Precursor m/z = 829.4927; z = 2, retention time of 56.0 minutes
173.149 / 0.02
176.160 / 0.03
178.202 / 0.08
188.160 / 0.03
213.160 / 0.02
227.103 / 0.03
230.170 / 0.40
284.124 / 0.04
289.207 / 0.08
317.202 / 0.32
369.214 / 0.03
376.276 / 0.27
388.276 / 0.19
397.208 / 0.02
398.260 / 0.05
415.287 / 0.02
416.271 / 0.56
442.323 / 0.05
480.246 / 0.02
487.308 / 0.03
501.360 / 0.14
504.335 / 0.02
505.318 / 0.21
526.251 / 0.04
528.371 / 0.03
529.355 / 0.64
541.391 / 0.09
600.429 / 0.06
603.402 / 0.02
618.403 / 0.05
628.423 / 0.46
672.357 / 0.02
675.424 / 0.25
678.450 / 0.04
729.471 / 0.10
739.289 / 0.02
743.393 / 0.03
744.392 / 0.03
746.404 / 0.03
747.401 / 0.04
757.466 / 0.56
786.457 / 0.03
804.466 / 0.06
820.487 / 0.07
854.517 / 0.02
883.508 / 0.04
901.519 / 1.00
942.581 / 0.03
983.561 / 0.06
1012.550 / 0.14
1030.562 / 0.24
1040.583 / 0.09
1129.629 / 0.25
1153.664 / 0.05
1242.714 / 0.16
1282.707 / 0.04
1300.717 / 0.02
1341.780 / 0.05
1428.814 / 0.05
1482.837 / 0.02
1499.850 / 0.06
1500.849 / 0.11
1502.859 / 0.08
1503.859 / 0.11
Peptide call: [TMT6plex]-SVIVEPEGIEK[TMT6plex] (prob. 99%)
PTMs: a TMT 6/10/11-plex tag on the N-terminus and a TMT 6/10/11-plex tag on K11
Elemental formula: C69[13C]8H130N14[15N]2O23
Error: +0.3 ppm
Explained intensity: 86%
Cleavages seen: 10 of 10
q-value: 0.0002
Source protein: Pregnancy zone protein (Pzp, Q61838)
Position in protein: 914-924
Organism: Mus musculus
Order not fixed by the main ion series: none
Peaks accounted for: [(901.519, "y6"), (529.355, "b3"), (416.271, "b2"), (757.466, "b5"), (628.423, "b4"), (230.170, "intact tag"), (317.202, "b1"), (376.276, "y1"), (675.424, "y4"), (1129.629, "y8"), (1030.562, "y7"), (505.318, "y2"), (388.276, "a2"), (1242.714, "y9"), (501.360, "a3"), (1012.550, "y7-18"), (729.471, "a5"), (1040.583, "b8"), (289.207, "a1"), (820.487, "parent-18^2"), (983.561, "b7"), (600.429, "a4"), (804.466, "y5"), (618.403, "y3"), (1341.780, "y10"), (398.260, "b2-18"), (1153.664, "b9"), (883.508, "y6-18"), (1282.707, "b10"), (526.251, "internal PEGIE"), (284.124, "internal PEG"), (227.103, "internal EP"), (487.308, "y2-18"), (786.457, "y5-18"), (397.208, "internal PEGI"), (854.517, "b6"), (213.160, "internal VI")]
Probably co-isolated: [TMT6plex]-VLVHPPQDGEDEPELVQK[TMT6plex] (3+), giving b2 442.323, y2 504.335, b3 541.391, y3 603.402, b4 678.450, y6 942.581

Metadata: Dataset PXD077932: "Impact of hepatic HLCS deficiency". The sample derives from Mus musculus. Sample conditions: run type: fraction series; material: liver; genotype: Hlcs floxed; time: 24 h fasted; tmt mix: eGFP-injected control and iCre-injected Hlcs liver knockout; fraction: 13. The protease here was trypsin. Data were collected with HCD fragmentation on Orbitrap Fusion Lumos.